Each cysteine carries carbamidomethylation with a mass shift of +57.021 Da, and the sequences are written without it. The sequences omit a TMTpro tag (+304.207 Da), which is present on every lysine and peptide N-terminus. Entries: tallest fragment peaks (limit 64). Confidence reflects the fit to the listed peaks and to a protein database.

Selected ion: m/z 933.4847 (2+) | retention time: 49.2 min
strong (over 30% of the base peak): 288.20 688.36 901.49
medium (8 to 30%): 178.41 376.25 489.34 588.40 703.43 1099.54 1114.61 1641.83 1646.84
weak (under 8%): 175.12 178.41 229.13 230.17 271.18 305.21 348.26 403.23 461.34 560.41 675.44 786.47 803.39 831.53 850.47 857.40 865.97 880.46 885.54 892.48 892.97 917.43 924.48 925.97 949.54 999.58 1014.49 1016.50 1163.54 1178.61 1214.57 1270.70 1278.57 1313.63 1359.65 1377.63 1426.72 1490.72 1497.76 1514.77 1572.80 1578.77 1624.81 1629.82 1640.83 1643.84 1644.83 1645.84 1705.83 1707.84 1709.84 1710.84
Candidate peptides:
#1 ALVDM(ox)VNDGVEDLR: 99%
Modified residues: oxidation on M5 | Elemental formula: C72[13C]7H133N19[15N]2O28S | Calculated monoisotopic mass: 1864.9525 Da | Share of listed intensity explained: 77% | Cleavages seen: 11 of 13 | Species: Homo sapiens | Neutral mass: 1864.955 Da | Order not fixed by the main ion series: G9-E11
Ion assignments: 175.12 (y1), 271.18 (y2-NH3), 288.20 (y2), 305.21 (whole tag), 348.26 (a1), 376.25 (b1), 403.23 (y3), 461.34 (a2), 489.34 (b2), 560.41 (a3), 588.40 (b3), 675.44 (a4), 688.36 (y6), 703.43 (b4), 786.47 (b5-CH4SO), 803.39 (y7), 850.47 (b5), 885.54 (b6-CH4SO), 901.49 (p-CH4SO++), 917.43 (y8), 924.48 (p-H2O++), 949.54 (b6), 999.58 (b7-CH4SO), 1016.50 (y9), 1099.54 (y10-CH4SO), 1114.61 (b8-CH4SO), 1163.54 (y10), 1178.61 (b8), 1214.57 (y11-CH4SO), 1270.70 (b10-CH4SO), 1278.57 (y11), 1313.63 (y12-CH4SO), 1377.63 (y12), 1426.72 (y13-CH4SO), 1490.72 (y13), 1514.77 (b12-CH4SO), 1578.77 (b12)

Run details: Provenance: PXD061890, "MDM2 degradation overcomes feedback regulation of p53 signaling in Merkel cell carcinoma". The sample comes from Homo sapiens. Enzyme: trypsin. Spectra were acquired by HCD fragmentation; the instrument was Orbitrap Fusion Lumos.